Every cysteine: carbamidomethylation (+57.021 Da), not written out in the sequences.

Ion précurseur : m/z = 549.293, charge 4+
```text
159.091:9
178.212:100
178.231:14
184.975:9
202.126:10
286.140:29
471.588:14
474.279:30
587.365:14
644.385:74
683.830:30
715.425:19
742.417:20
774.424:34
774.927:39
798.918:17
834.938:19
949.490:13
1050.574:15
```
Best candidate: IGDLQAFQGHGAGNLAGLK(+114.04)GR (0.90)
Modified residues: a diglycine remnant of ubiquitin on K19 | Calculated monoisotopic mass: 2193.1403 Da | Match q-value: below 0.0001 | Source protein: Amino acid transporter heavy chain SLC3A2 (SLC3A2, P08195) | Residues: 227-247 | Species: Homo sapiens | Measured neutral mass: 2193.143 Da
Marked peaks:
b3+ 286.14
y3+ 474.28
y4+ 587.37
y5+ 644.39
b14++ 683.83
y6+ 715.43
y15++ 798.92

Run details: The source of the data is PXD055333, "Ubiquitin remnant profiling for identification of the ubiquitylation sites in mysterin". Species: Homo sapiens. Sample conditions: strain: HEK293T; material: cells; genotype: mysterin RING finger and ATPase mutant (H4014N/K2426A/K2775A) overexpression; extract: K-ε-GG ubiquitin remnant peptide enrichment. The sample was digested using trypsin. These are HCD spectra acquired on Orbitrap Fusion Lumos.